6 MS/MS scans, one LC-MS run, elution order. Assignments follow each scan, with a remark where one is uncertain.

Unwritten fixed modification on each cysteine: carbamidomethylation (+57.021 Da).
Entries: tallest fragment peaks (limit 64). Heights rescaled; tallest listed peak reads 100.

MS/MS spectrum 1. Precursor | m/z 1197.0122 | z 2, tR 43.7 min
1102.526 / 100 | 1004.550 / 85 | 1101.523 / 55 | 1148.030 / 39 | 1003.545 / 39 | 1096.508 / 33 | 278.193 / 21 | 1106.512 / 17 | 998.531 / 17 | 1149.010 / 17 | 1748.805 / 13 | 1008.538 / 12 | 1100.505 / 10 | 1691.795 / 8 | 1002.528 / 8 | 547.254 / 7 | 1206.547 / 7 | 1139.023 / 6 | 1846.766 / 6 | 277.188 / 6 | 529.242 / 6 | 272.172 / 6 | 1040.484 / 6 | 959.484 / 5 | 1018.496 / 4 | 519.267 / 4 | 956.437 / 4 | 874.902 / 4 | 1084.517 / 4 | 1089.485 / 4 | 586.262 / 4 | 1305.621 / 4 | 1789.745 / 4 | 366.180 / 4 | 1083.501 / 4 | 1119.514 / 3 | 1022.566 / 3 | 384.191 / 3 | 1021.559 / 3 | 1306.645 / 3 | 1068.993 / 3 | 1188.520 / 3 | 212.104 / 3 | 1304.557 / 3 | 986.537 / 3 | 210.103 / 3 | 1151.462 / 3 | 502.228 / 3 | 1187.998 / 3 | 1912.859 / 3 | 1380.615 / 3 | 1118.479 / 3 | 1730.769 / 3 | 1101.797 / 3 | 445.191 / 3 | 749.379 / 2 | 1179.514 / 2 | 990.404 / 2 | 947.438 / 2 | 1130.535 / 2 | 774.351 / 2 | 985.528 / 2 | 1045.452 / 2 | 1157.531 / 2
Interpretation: TGGPAYGPSSDVSTAS(ph)ETESEKR
Est. probability: 80%
Other possibilities: TGGPAYGPSSDVSTASETES(ph)EKR (prob. 10%)
Source protein: RNA-binding protein FXR2 (FXR2, P51116)
Annotated peaks under the best match:
1102.526 / 100 "unassigned" | 1004.550 / 85 "unassigned" | 1101.523 / 55 "unassigned" | 1148.030 / 39 "precursor-H3PO4++" | 1003.545 / 39 "unassigned" | 1096.508 / 33 "unassigned" | 278.193 / 21 "unassigned" | 1106.512 / 17 "unassigned" | 998.531 / 17 "unassigned" | 1149.010 / 17 "unassigned" | 1748.805 / 13 "y17-H3PO4" | 1008.538 / 12 "unassigned" | 1100.505 / 10 "unassigned" | 1691.795 / 8 "y16-H3PO4" | 1002.528 / 8 "unassigned" | 547.254 / 7 "b6" | 1206.547 / 7 "y11-H3PO4" | 1139.023 / 6 "unassigned" | 1846.766 / 6 "y17" | 277.188 / 6 "unassigned" | 529.242 / 6 "b6-H2O" | 272.172 / 6 "unassigned" | 1040.484 / 6 "y20-H3PO4++" | 959.484 / 5 "unassigned" | 1018.496 / 4 "y9-H3PO4" | 519.267 / 4 "unassigned" | 956.437 / 4 "y18-H3PO4++" | 874.902 / 4 "y17-H3PO4++" | 1084.517 / 4 "unassigned" | 1089.485 / 4 "b12" | 586.262 / 4 "b7-H2O" | 1305.621 / 4 "y12-H3PO4" | 1789.745 / 4 "y16" | 366.180 / 4 "b5-H2O" | 1083.501 / 4 "unassigned" | 1119.514 / 3 "y10-H3PO4" | 1022.566 / 3 "unassigned" | 384.191 / 3 "b5" | 1021.559 / 3 "unassigned" | 1306.645 / 3 "unassigned" | 1068.993 / 3 "y21-H3PO4++" | 1188.520 / 3 "precursor-NH3++" | 212.104 / 3 "int(GGP)" | 1304.557 / 3 "y11" | 986.537 / 3 "unassigned" | 210.103 / 3 "unassigned" | 1151.462 / 3 "unassigned" | 502.228 / 3 "unassigned" | 1187.998 / 3 "precursor-H2O++" | 1912.859 / 3 "unassigned" | 1380.615 / 3 "unassigned" | 1118.479 / 3 "unassigned" | 1730.769 / 3 "unassigned" | 1101.797 / 3 "unassigned" | 445.191 / 3 "unassigned" | 749.379 / 2 "y6" | 1179.514 / 2 "unassigned" | 990.404 / 2 "b11" | 947.438 / 2 "y8-H3PO4" | 1130.535 / 2 "unassigned" | 774.351 / 2 "unassigned" | 985.528 / 2 "unassigned" | 1045.452 / 2 "unassigned" | 1157.531 / 2 "unassigned"

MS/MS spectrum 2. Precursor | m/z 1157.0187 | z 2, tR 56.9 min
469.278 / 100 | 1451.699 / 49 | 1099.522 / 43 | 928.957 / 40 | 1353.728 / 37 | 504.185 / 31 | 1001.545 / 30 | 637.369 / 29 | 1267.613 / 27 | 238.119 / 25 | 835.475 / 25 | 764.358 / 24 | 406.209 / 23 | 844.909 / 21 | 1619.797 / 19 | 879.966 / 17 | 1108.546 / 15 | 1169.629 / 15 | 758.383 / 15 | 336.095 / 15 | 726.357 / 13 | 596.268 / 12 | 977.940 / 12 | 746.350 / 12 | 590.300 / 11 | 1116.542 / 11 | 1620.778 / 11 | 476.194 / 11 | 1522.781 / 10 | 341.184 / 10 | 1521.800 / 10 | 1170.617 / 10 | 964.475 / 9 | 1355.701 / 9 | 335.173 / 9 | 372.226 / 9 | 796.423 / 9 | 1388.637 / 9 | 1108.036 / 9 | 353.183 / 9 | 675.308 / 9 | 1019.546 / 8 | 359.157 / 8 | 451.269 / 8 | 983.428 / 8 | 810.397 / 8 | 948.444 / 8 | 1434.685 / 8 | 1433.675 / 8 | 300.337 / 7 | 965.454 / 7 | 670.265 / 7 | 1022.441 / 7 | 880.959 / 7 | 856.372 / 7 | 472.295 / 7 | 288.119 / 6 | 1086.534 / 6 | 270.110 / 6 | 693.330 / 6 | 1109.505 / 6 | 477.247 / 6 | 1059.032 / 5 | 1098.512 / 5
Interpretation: ESAAPAS(ph)PAPSPAPS(ph)PTPAPPQK
Est. probability: 95%
Other possibilities: ESAAPAS(ph)PAPSPAPSPT(ph)PAPPQK (prob. 5%)
Mass error: +4.4 ppm
Source protein: MAP7 domain-containing protein 1 (MAP7D1, Q3KQU3)
Stretches of unproven order: E1-A3, P5-S7, P8-A9, P10-S11, P12-A13, P14-S15, P16-T17, P18-A19, P21-K23
Annotated peaks under the best match:
469.278 / 100 "y4" | 1451.699 / 49 "y14" | 1099.522 / 43 "y10" | 928.957 / 40 "y19-H3PO4++" | 1353.728 / 37 "y14-H3PO4" | 504.185 / 31 "int(PAS(ph)PA)" | 1001.545 / 30 "y10-H3PO4" | 637.369 / 29 "y6" | 1267.613 / 27 "y12" | 238.119 / 25 "unassigned" | 835.475 / 25 "y8" | 764.358 / 24 "b9-H3PO4" | 406.209 / 23 "unassigned" | 844.909 / 21 "y17-H3PO4++" | 1619.797 / 19 "y16" | 879.966 / 17 "unassigned" | 1108.546 / 15 "precursor-H3PO4++ iso1" | 1169.629 / 15 "y12-H3PO4" | 758.383 / 15 "unassigned" | 336.095 / 15 "int(PAS(ph))" | 726.357 / 13 "y14++" | 596.268 / 12 "b7-H3PO4" | 977.940 / 12 "y19++" | 746.350 / 12 "unassigned" | 590.300 / 11 "unassigned" | 1116.542 / 11 "b13-H3PO4" | 1620.778 / 11 "unassigned" | 476.194 / 11 "unassigned" | 1522.781 / 10 "unassigned" | 341.184 / 10 "unassigned" | 1521.800 / 10 "y16-H3PO4" | 1170.617 / 10 "unassigned" | 964.475 / 9 "y20-H3PO4++" | 1355.701 / 9 "unassigned" | 335.173 / 9 "unassigned" | 372.226 / 9 "y3" | 796.423 / 9 "unassigned" | 1388.637 / 9 "unassigned" | 1108.036 / 9 "precursor-H3PO4++" | 353.183 / 9 "int(PAPS)" | 675.308 / 9 "unassigned" | 1019.546 / 8 "unassigned" | 359.157 / 8 "b4" | 451.269 / 8 "y4-H2O" | 983.428 / 8 "unassigned" | 810.397 / 8 "y16++" | 948.444 / 8 "b11-H3PO4" | 1434.685 / 8 "y14-NH3" | 1433.675 / 8 "y14-H2O" | 300.337 / 7 "unassigned" | 965.454 / 7 "unassigned" | 670.265 / 7 "unassigned" | 1022.441 / 7 "unassigned" | 880.959 / 7 "unassigned" | 856.372 / 7 "unassigned" | 472.295 / 7 "unassigned" | 288.119 / 6 "b3" | 1086.534 / 6 "unassigned" | 270.110 / 6 "b3-H2O" | 693.330 / 6 "b8-H3PO4" | 1109.505 / 6 "unassigned" | 477.247 / 6 "unassigned" | 1059.032 / 5 "unassigned" | 1098.512 / 5 "unassigned"

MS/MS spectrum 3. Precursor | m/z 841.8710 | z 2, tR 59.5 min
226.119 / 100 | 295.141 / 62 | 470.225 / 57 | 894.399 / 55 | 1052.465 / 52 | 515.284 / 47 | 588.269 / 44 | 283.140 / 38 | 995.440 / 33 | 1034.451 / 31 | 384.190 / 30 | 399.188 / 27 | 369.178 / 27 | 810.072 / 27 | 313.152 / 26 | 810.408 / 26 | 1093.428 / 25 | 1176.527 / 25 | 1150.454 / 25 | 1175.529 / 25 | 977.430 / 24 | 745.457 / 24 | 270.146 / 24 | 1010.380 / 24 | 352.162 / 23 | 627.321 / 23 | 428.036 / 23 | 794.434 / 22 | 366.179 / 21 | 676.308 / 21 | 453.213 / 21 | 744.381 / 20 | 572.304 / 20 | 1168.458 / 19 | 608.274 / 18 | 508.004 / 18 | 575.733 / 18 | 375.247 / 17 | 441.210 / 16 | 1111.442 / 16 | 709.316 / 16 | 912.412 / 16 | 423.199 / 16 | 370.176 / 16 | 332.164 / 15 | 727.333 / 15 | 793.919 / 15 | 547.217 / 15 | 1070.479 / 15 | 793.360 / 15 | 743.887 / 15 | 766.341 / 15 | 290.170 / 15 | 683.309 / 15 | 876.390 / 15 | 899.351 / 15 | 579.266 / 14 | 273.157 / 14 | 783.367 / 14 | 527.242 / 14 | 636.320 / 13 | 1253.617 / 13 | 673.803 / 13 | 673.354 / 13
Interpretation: TPAEASS(ph)TGQTGPQSAL
Est. probability: 65%
Other possibilities: TPAEAS(ph)STGQTGPQSAL (prob. 25%); TPAEASST(ph)GQTGPQSAL (prob. 10%)
Source protein: Small ribosomal subunit protein mS40 (MRPS18B, Q9Y676)
Annotated peaks under the best match:
226.119 / 100 "unassigned" | 295.141 / 62 "int(PQS-H2O)" | 470.225 / 57 "b5" | 894.399 / 55 "unassigned" | 1052.465 / 52 "unassigned" | 515.284 / 47 "y5" | 588.269 / 44 "unassigned" | 283.140 / 38 "int(GPQ)" | 995.440 / 33 "unassigned" | 1034.451 / 31 "unassigned" | 384.190 / 30 "int(QTGP)" | 399.188 / 27 "b4" | 369.178 / 27 "int(PAEA)" | 810.072 / 27 "unassigned" | 313.152 / 26 "int(PQS)" | 810.408 / 26 "unassigned" | 1093.428 / 25 "b11-H2O" | 1176.527 / 25 "unassigned" | 1150.454 / 25 "b12-H2O" | 1175.529 / 25 "unassigned" | 977.430 / 24 "unassigned" | 745.457 / 24 "unassigned" | 270.146 / 24 "b3" | 1010.380 / 24 "b10" | 352.162 / 23 "unassigned" | 627.321 / 23 "unassigned" | 428.036 / 23 "unassigned" | 794.434 / 22 "unassigned" | 366.179 / 21 "unassigned" | 676.308 / 21 "unassigned" | 453.213 / 21 "unassigned" | 744.381 / 20 "unassigned" | 572.304 / 20 "y6" | 1168.458 / 19 "b12" | 608.274 / 18 "unassigned" | 508.004 / 18 "unassigned" | 575.733 / 18 "unassigned" | 375.247 / 17 "unassigned" | 441.210 / 16 "unassigned" | 1111.442 / 16 "b11" | 709.316 / 16 "unassigned" | 912.412 / 16 "b10-H3PO4" | 423.199 / 16 "unassigned" | 370.176 / 16 "int(GPQS)" | 332.164 / 15 "unassigned" | 727.333 / 15 "b8-H3PO4" | 793.919 / 15 "unassigned" | 547.217 / 15 "unassigned" | 1070.479 / 15 "b12-H3PO4" | 793.360 / 15 "unassigned" | 743.887 / 15 "unassigned" | 766.341 / 15 "unassigned" | 290.170 / 15 "y3" | 683.309 / 15 "unassigned" | 876.390 / 15 "unassigned" | 899.351 / 15 "unassigned" | 579.266 / 14 "unassigned" | 273.157 / 14 "unassigned" | 783.367 / 14 "unassigned" | 527.242 / 14 "unassigned" | 636.320 / 13 "unassigned" | 1253.617 / 13 "unassigned" | 673.803 / 13 "unassigned" | 673.354 / 13 "y7"

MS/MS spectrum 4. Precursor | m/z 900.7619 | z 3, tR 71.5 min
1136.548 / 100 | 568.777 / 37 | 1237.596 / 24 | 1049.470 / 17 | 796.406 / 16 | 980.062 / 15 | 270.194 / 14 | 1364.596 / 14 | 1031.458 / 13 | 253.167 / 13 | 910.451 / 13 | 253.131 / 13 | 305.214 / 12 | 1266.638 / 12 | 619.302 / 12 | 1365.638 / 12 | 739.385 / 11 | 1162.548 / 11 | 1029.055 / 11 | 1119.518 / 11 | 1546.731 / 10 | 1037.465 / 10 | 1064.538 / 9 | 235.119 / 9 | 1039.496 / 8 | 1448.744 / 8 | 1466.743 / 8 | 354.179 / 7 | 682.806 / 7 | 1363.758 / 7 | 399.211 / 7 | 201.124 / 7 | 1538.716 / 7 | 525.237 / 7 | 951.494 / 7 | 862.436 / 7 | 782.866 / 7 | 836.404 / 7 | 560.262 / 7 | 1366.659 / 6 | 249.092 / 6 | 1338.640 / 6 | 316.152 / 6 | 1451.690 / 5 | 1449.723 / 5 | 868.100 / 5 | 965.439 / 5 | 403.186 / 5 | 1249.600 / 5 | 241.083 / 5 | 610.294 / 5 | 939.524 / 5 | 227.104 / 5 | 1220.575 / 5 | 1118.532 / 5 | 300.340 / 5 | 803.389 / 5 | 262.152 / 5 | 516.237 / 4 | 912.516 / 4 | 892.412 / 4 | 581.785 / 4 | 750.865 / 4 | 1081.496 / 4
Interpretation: LRPS(ph)IDESAISDVTPENGPSGVHSR
Est. probability: 80%
Other possibilities: LRPSIDES(ph)AISDVTPENGPSGVHSR (prob. 20%)
Source protein: Zinc finger and BTB domain-containing protein 5 (ZBTB5, O15062)
Annotated peaks under the best match:
1136.548 / 100 "y11" | 568.777 / 37 "y11++" | 1237.596 / 24 "y12" | 1049.470 / 17 "b9" | 796.406 / 16 "y8" | 980.062 / 15 "unassigned" | 270.194 / 14 "b2" | 1364.596 / 14 "unassigned" | 1031.458 / 13 "b9-H2O" | 253.167 / 13 "b2-NH3" | 910.451 / 13 "y9" | 253.131 / 13 "unassigned" | 305.214 / 12 "unassigned" | 1266.638 / 12 "b12-H3PO4" | 619.302 / 12 "y12++" | 1365.638 / 12 "unassigned" | 739.385 / 11 "y7" | 1162.548 / 11 "b10" | 1029.055 / 11 "unassigned" | 1119.518 / 11 "y11-NH3" | 1546.731 / 10 "b14-H2O" | 1037.465 / 10 "unassigned" | 1064.538 / 9 "unassigned" | 235.119 / 9 "unassigned" | 1039.496 / 8 "y10" | 1448.744 / 8 "unassigned" | 1466.743 / 8 "b14-H3PO4" | 354.179 / 7 "unassigned" | 682.806 / 7 "b12++" | 1363.758 / 7 "unassigned" | 399.211 / 7 "y3" | 201.124 / 7 "int(IS)" | 1538.716 / 7 "y15" | 525.237 / 7 "b9++" | 951.494 / 7 "b9-H3PO4" | 862.436 / 7 "unassigned" | 782.866 / 7 "b14++" | 836.404 / 7 "unassigned" | 560.262 / 7 "y11-NH3++" | 1366.659 / 6 "unassigned" | 249.092 / 6 "unassigned" | 1338.640 / 6 "unassigned" | 316.152 / 6 "int(ISD)" | 1451.690 / 5 "y14" | 1449.723 / 5 "unassigned" | 868.100 / 5 "precursor-H3PO4+++" | 965.439 / 5 "unassigned" | 403.186 / 5 "int(SDVT)" | 1249.600 / 5 "unassigned" | 241.083 / 5 "unassigned" | 610.294 / 5 "y12-H2O++" | 939.524 / 5 "unassigned" | 227.104 / 5 "int(PE)" | 1220.575 / 5 "y12-NH3" | 1118.532 / 5 "y11-H2O" | 300.340 / 5 "unassigned" | 803.389 / 5 "unassigned" | 262.152 / 5 "y2" | 516.237 / 4 "b4-H2O" | 912.516 / 4 "unassigned" | 892.412 / 4 "unassigned" | 581.785 / 4 "b10++" | 750.865 / 4 "unassigned" | 1081.496 / 4 "unassigned"

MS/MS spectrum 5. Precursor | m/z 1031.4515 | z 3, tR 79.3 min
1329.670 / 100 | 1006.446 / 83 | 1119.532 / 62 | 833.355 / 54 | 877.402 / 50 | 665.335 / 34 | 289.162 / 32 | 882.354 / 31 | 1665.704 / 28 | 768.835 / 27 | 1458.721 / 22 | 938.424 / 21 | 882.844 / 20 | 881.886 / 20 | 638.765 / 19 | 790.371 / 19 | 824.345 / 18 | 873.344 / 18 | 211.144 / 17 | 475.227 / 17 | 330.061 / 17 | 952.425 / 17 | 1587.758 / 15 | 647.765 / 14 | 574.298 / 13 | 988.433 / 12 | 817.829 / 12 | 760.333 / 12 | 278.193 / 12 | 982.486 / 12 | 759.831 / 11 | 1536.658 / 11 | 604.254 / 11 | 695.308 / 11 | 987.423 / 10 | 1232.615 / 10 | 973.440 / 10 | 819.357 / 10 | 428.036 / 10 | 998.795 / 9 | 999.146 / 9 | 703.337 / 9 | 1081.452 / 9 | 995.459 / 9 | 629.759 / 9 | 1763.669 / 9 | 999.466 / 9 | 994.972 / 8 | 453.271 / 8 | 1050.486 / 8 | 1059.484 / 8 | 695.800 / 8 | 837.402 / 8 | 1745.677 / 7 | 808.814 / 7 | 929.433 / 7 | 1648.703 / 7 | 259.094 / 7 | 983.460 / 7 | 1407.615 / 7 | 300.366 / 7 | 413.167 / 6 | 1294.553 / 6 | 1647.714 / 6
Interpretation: EDEIRGHDEGS(ph)SLEEPLIESSEVADNR
Est. probability: 90%
Other possibilities: EDEIRGHDEGSS(ph)LEEPLIESSEVADNR (prob. 10%)
Mass error: +2.3 ppm
Source protein: Zinc finger protein Helios (IKZF2, Q9UKS7)
Stretches of unproven order: E1-D8, G10-L13, A24-D25, N26-R27
Annotated peaks under the best match:
1329.670 / 100 "y12" | 1006.446 / 83 "y9" | 1119.532 / 62 "y10" | 833.355 / 54 "b15-H3PO4++" | 877.402 / 50 "y8" | 665.335 / 34 "y12++" | 289.162 / 32 "y2" | 882.354 / 31 "b15++" | 1665.704 / 28 "b15-H3PO4" | 768.835 / 27 "b14-H3PO4++" | 1458.721 / 22 "y13" | 938.424 / 21 "b17-H3PO4++" | 882.844 / 20 "unassigned" | 881.886 / 20 "b16-H3PO4++" | 638.765 / 19 "unassigned" | 790.371 / 19 "y7" | 824.345 / 18 "unassigned" | 873.344 / 18 "b15-H2O++" | 211.144 / 17 "int(PL)" | 475.227 / 17 "y4" | 330.061 / 17 "unassigned" | 952.425 / 17 "b8" | 1587.758 / 15 "y14" | 647.765 / 14 "b12-H3PO4++" | 574.298 / 13 "y5" | 988.433 / 12 "y9-H2O" | 817.829 / 12 "b14++" | 760.333 / 12 "unassigned" | 278.193 / 12 "unassigned" | 982.486 / 12 "unassigned" | 759.831 / 11 "unassigned" | 1536.658 / 11 "b14-H3PO4" | 604.254 / 11 "b11-H3PO4++" | 695.308 / 11 "unassigned" | 987.423 / 10 "b17++" | 1232.615 / 10 "y11" | 973.440 / 10 "unassigned" | 819.357 / 10 "unassigned" | 428.036 / 10 "unassigned" | 998.795 / 9 "precursor-H3PO4+++" | 999.146 / 9 "unassigned" | 703.337 / 9 "y6" | 1081.452 / 9 "b9" | 995.459 / 9 "unassigned" | 629.759 / 9 "unassigned" | 1763.669 / 9 "b15" | 999.466 / 9 "unassigned" | 994.972 / 8 "b18-H3PO4++" | 453.271 / 8 "int(EPLI)" | 1050.486 / 8 "unassigned" | 1059.484 / 8 "b19-H3PO4++" | 695.800 / 8 "unassigned" | 837.402 / 8 "unassigned" | 1745.677 / 7 "b15-H2O" | 808.814 / 7 "b14-H2O++" | 929.433 / 7 "unassigned" | 1648.703 / 7 "unassigned" | 259.094 / 7 "int(EE)" | 983.460 / 7 "unassigned" | 1407.615 / 7 "b13-H3PO4" | 300.366 / 7 "unassigned" | 413.167 / 6 "unassigned" | 1294.553 / 6 "unassigned" | 1647.714 / 6 "unassigned"

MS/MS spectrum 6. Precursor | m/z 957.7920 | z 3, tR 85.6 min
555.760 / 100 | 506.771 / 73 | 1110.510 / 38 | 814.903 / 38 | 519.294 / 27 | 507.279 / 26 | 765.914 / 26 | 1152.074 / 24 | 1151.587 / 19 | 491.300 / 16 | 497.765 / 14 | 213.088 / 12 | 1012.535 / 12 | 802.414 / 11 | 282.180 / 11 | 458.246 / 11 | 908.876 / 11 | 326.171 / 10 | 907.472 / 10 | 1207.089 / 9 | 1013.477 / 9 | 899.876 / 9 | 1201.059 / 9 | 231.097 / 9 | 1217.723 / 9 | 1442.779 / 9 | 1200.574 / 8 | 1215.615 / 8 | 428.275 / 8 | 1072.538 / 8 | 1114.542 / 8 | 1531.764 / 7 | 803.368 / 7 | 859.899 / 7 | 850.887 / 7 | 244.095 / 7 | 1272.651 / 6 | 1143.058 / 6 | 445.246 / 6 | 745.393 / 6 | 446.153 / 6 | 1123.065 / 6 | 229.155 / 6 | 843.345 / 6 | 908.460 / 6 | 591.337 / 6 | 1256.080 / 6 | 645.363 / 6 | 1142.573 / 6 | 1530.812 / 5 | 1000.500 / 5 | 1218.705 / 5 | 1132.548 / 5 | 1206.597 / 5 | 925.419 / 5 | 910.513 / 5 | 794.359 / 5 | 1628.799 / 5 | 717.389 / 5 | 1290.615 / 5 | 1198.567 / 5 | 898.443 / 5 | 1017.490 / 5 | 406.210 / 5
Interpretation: ETIQGTGSWGPEPPGPGIPPAYSS(ph)PRR
Est. probability: 75%
Other possibilities: ETIQGTGSWGPEPPGPGIPPAYS(ph)SPRR (prob. 15%)
Source protein: Sentrin-specific protease 3 (SENP3, Q9H4L4)
Annotated peaks under the best match:
555.760 / 100 "y9++" | 506.771 / 73 "y9-H3PO4++" | 1110.510 / 38 "y9" | 814.903 / 38 "y15++" | 519.294 / 27 "int(PPGPGI)" | 507.279 / 26 "unassigned" | 765.914 / 26 "y15-H3PO4++" | 1152.074 / 24 "unassigned" | 1151.587 / 19 "y23-H3PO4++" | 491.300 / 16 "unassigned" | 497.765 / 14 "unassigned" | 213.088 / 12 "b2-H2O" | 1012.535 / 12 "y9-H3PO4" | 802.414 / 11 "unassigned" | 282.180 / 11 "unassigned" | 458.246 / 11 "y8-H3PO4++" | 908.876 / 11 "unassigned" | 326.171 / 10 "b3-H2O" | 907.472 / 10 "y18-H3PO4++" | 1207.089 / 9 "unassigned" | 1013.477 / 9 "y8" | 899.876 / 9 "unassigned" | 1201.059 / 9 "unassigned" | 231.097 / 9 "b2" | 1217.723 / 9 "unassigned" | 1442.779 / 9 "unassigned" | 1200.574 / 8 "y23++" | 1215.615 / 8 "y24-H3PO4++" | 428.275 / 8 "y3" | 1072.538 / 8 "y21-H3PO4++" | 1114.542 / 8 "unassigned" | 1531.764 / 7 "y14" | 803.368 / 7 "unassigned" | 859.899 / 7 "unassigned" | 850.887 / 7 "unassigned" | 244.095 / 7 "unassigned" | 1272.651 / 6 "unassigned" | 1143.058 / 6 "unassigned" | 445.246 / 6 "unassigned" | 745.393 / 6 "unassigned" | 446.153 / 6 "unassigned" | 1123.065 / 6 "y22-H3PO4++" | 229.155 / 6 "unassigned" | 843.345 / 6 "unassigned" | 908.460 / 6 "unassigned" | 591.337 / 6 "unassigned" | 1256.080 / 6 "y24-NH3++" | 645.363 / 6 "unassigned" | 1142.573 / 6 "unassigned" | 1530.812 / 5 "y15-H3PO4" | 1000.500 / 5 "y19-H3PO4++" | 1218.705 / 5 "unassigned" | 1132.548 / 5 "unassigned" | 1206.597 / 5 "unassigned" | 925.419 / 5 "unassigned" | 910.513 / 5 "unassigned" | 794.359 / 5 "unassigned" | 1628.799 / 5 "y15" | 717.389 / 5 "y14-H3PO4++" | 1290.615 / 5 "unassigned" | 1198.567 / 5 "unassigned" | 898.443 / 5 "unassigned" | 1017.490 / 5 "unassigned" | 406.210 / 5 "int(PPGPG)"

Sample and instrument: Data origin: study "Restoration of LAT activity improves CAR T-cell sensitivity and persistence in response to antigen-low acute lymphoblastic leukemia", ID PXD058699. The origin of the sample is Homo sapiens. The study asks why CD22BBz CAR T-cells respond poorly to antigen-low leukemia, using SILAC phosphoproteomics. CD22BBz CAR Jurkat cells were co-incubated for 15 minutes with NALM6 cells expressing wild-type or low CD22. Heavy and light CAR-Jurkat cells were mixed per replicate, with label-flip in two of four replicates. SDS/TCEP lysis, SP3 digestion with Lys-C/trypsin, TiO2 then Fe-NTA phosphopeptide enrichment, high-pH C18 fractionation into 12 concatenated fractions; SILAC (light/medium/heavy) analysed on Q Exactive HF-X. The sample: strain: Jurkat (CD22BBz CAR clone) co-incubated with NALM6; material: cells; time: 15 min co-incubation; extract: phosphopeptides (TiO2 and Fe-NTA enrichment); fraction: high pH fraction 11. Enzyme used for proteolysis: trypsin. Instrument: Q Exactive HF-X; fragmentation: HCD.